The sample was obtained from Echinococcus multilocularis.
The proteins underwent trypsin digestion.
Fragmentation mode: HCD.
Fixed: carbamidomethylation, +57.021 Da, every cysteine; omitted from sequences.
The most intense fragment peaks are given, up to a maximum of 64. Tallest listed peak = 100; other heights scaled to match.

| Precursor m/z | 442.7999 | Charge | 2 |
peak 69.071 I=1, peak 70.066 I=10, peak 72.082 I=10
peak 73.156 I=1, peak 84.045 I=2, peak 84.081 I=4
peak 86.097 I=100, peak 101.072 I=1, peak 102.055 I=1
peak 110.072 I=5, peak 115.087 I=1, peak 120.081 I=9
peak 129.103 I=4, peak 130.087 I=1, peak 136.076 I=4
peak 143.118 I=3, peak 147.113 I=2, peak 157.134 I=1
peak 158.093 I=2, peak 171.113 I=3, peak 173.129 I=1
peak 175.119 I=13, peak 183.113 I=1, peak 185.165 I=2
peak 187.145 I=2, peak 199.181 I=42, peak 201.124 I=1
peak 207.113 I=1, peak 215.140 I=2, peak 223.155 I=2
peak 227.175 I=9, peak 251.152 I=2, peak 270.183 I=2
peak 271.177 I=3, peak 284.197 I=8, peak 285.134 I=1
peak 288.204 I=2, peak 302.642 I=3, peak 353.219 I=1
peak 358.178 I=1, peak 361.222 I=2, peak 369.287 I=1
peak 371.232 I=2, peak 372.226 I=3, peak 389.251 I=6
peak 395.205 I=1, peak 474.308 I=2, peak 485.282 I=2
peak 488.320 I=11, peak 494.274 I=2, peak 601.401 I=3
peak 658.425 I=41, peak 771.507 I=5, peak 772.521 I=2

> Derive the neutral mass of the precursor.
Taking the proton mass 1.00728 off the m/z and then multiplying by 2 gives 883.585 Da.

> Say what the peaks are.
72.082 V immonium | 86.097 L/I immonium | 143.118 internal-LG-CO | 158.093 y1-NH3 | 171.113 internal-LG | 173.129 internal-VT-CO | 175.119 y1 | 183.113 internal-VT-H2O | 187.145 internal-TL-CO | 199.181 a2 | 201.124 internal-VT | 215.140 internal-TL | 227.175 b2 | 270.183 internal-GLV | 271.177 y2-NH3 | 284.197 b3 | 288.204 y2 | 371.232 internal-GLVT | 372.226 y3-NH3 | 389.251 y3 | 488.320 y4 | 601.401 y5 | 658.425 y6 | 771.507 y7

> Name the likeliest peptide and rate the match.
LLGLVTLR
Posterior probability: 0.99